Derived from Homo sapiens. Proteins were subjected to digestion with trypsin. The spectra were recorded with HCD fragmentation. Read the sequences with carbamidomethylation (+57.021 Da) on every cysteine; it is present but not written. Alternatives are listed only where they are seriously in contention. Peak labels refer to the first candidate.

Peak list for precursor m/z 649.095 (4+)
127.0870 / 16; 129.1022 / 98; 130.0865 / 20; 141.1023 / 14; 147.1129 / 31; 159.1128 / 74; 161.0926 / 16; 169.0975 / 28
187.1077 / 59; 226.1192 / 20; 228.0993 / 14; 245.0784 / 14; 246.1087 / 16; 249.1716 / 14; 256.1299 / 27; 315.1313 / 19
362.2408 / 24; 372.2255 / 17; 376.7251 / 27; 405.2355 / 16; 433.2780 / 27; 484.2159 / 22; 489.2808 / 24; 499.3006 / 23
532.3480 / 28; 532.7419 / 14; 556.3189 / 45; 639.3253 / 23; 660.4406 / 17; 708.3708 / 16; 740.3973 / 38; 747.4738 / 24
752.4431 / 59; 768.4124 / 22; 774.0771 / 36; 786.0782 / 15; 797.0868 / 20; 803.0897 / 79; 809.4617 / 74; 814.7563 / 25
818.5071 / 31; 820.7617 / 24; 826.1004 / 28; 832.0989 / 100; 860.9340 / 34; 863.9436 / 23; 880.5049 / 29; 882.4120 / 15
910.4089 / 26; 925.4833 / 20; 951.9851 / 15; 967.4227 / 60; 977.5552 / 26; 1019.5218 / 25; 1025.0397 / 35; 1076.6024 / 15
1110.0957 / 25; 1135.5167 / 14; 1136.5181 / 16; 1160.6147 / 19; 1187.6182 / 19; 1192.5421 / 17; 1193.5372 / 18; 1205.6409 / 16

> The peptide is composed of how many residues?
A total of 24 residues.

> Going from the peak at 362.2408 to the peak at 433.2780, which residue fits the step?
The step is 71.0372; alanine (A) has residue mass 71.0371 and matches it.

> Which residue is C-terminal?
K, lysine.

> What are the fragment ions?
147.1129	y1 +K
362.2408	y3 +SK
433.2780	y4 +A
532.3480	y5 +V
660.4406	y6 +K
747.4738	y7 +S
818.5071	y8 +A
1076.6024	y10 +EE
1205.6409	y11 +E
860.9340	y15++
1025.0397	y18++ +SLK
1110.0957	y20++ +GL
740.3973	y20+++
1160.6147	y21++ +T
774.0771	y21+++
803.0897	y22+++ +S
832.0989	y23+++ +S
187.1077	b2 +VS
129.1022	y1-H2O
130.0865	y1-NH3
1187.6182	y11-H2O
169.0975	b2-H2O
256.1299	b3-H2O
159.1128	a2
228.0993	STG-H2O internal
246.1087	STG internal

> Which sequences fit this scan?
VSSTGLSLKKEEEEEEASKVASKK (confidence 0.99)

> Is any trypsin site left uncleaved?
Yes, 4; the enzyme did not cut after K9, K10, K19 and K23.

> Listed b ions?
b2.

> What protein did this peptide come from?
Alpha-internexin (INA, Q16352), residues 439 to 462.